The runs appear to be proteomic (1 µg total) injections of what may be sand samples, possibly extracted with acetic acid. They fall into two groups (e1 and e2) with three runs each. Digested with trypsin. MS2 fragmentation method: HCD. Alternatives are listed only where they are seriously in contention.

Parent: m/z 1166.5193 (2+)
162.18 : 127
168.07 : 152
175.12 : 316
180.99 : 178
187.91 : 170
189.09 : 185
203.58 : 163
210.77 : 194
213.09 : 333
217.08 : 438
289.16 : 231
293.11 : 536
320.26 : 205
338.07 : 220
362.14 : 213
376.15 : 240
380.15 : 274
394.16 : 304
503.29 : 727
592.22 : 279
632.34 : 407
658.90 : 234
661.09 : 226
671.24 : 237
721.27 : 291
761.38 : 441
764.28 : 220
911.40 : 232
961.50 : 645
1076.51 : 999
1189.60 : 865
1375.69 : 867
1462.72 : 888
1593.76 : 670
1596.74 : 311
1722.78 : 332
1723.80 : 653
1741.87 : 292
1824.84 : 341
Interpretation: SEYETEMSWLDTVEETINR
Certainty: 99%
Other candidates: none close
Modified residues: none; Formula: C99H150N24O39S; Mass error: +1.2 ppm; Observed mass: 2331.024 Da; Order not shown by the fragments: S1-E2, E4-E6, T12-V13, T16-I17
Fragment matches:
y1: 175.12
y2: 289.16
y4: 503.29
y5: 632.34
y6: 761.38
y8: 961.50
y9: 1076.51
y10: 1189.60
y11: 1375.69
y12: 1462.72
y13: 1593.76
b2: 217.08
b3: 380.15
b3-18: 362.14
b5-18: 592.22
b6-18: 721.27
a2: 189.09
internal EY: 293.11
internal YET-18: 376.15
internal YET: 394.16